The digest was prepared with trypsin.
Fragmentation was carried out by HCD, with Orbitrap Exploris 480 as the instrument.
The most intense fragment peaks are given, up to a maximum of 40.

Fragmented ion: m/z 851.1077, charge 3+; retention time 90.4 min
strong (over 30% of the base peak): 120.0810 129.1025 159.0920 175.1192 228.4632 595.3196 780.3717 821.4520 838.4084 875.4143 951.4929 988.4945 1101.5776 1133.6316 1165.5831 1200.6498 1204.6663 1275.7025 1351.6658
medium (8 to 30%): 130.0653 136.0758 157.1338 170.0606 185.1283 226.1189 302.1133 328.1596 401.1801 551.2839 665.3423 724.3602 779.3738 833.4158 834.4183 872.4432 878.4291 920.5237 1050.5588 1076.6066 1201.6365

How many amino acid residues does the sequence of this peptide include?
A total of 23 residues.

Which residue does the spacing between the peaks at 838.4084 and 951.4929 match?
Gap 113.0845: leucine or isoleucine (L/I), residue mass 113.0841.

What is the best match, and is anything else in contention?
1. LASGSKDTDIIVWDVINESGLYR (99%)

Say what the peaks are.
175.12 y1 | 595.32 y5 | 724.36 y6 | 838.41 y7 | 951.49 y8 | 1050.56 y9 | 1165.58 y10 | 1351.67 y11 | 185.13 b2 | 875.41 b9 | 988.49 b10 | 1101.58 b11 | 1200.65 b12 | 157.13 a2 | 302.11 int. WD | 401.18 int. VWD | 136.08 imm. Y | 159.09 imm. W

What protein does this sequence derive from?
WD repeat-containing protein 3 (WDR3, Q9UNX4), residues 122 to 144.

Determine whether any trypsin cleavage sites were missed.
Missed cleavages: 1; C-terminal to K6.

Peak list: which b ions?
b2, b9, b10, b11 and b12.

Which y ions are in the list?
y1, y5, y6, y7, y8, y9, y10 and y11.